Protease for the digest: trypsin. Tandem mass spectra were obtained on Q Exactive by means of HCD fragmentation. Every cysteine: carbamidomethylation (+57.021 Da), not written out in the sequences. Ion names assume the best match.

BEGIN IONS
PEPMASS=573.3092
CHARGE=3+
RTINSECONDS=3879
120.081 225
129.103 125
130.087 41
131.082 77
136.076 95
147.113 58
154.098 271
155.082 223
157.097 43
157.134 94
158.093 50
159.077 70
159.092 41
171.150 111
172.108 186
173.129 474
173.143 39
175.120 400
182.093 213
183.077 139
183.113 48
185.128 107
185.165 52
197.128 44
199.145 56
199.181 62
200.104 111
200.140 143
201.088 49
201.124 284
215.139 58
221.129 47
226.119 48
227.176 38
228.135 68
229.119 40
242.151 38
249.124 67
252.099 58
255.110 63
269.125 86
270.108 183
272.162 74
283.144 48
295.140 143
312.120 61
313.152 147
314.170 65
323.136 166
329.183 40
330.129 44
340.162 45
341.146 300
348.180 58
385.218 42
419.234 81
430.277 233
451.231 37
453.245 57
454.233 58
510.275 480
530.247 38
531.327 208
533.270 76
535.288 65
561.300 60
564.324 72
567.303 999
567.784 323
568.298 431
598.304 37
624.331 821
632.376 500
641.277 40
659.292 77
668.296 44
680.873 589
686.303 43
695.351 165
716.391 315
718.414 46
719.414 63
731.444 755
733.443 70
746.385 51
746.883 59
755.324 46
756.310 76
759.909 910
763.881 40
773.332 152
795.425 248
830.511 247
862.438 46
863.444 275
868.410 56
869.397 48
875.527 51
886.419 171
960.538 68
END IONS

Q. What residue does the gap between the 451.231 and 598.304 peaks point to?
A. The gap comes to 147.073. The residue that fits is phenylalanine (F), residue mass 147.068.

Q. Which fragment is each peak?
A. imm(F) 120.08, AS-28 internal 131.08, AL-28 internal 157.13, y1-17 158.09, AS internal 159.08, a2 172.11, y1 175.12, b2-18 182.09, b2-17 183.08, AL internal 185.13, LI-28 internal 199.18, b2 200.10, ID-28 internal 201.12, y3^2+ 226.12, LI internal 227.18, ID internal 229.12, b3-18 269.13, b3-17 270.11, SAL internal 272.16, b4-18 340.16, b4-17 341.15, y5^2+ 348.18, IDR internal 385.22, b8-18^2+ 419.23, y3 451.23, b5-18 453.25, b5-17 454.23, y8^2+ 510.28, precursor-18^3+ 567.30, y9^2+ 567.78, y4 598.30, y10^2+ 624.33, y11^2+ 680.87, y5 695.35, y12^2+ 716.39, y13^2+ 759.91, b14-17^2+ 763.88, y14^2+ 795.43, y7 863.44

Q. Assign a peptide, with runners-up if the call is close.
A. QASALIDRPAPFFER - 0.99

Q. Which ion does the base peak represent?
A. What appears at m/z 567.303 is precursor-18^3+, namely the whole peptide after loss of water.

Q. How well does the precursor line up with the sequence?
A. With a calculated m/z of 573.3055, the error comes to +6.4 ppm.